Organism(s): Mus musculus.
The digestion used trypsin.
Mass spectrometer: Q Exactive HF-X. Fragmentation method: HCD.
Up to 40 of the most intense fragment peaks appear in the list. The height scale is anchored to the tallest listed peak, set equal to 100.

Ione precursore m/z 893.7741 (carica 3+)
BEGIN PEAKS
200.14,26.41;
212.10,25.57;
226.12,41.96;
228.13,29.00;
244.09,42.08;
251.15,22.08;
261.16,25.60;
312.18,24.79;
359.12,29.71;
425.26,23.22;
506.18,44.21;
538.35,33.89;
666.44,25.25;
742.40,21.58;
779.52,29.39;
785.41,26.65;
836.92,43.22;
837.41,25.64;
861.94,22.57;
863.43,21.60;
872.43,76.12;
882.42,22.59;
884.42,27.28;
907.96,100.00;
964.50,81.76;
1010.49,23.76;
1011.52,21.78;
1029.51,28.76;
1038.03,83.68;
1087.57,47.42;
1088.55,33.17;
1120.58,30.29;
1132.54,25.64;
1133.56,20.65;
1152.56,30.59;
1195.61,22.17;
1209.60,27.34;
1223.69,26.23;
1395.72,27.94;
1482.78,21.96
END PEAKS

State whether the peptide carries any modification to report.
None to report.

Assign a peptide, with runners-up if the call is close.
FDDGAVFLAACSSGDTDEVLKLLHR
Probability: 0.99
Alternative assignments: none

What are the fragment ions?
* 228.13 = int GAV
* 244.09 = int DGA
* 251.15 = int LH
* 261.16 = y4-NH3++
* 312.18 = y2
* 359.12 = int DDGA
* 425.26 = y3
* 506.18 = b5
* 538.35 = y4
* 666.44 = y5
* 779.52 = y6
* 785.41 = y14++
* 836.92 = y15++
* 863.43 = y16-H2O++
* 872.43 = y16++
* 907.96 = y17++
* 964.50 = y18++
* 1029.51 = y19-NH3++
* 1038.03 = y19++
* 1087.57 = y20++
* 1482.78 = y13

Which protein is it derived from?
Protein phosphatase 1 regulatory subunit 12A (Ppp1r12a, Q9DBR7), residues 38 to 62.

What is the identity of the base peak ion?
Ion: y17++. m/z: 907.96. Corresponds to the last 17 residues (AACSSGDTDEVLKLLHR), charge 2+.

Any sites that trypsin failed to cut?
Yes: after K21 (1 in all).

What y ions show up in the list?
y2, y3, y4, y5, y6, y13, y14, y15, y16, y17, y18, y19 and y20.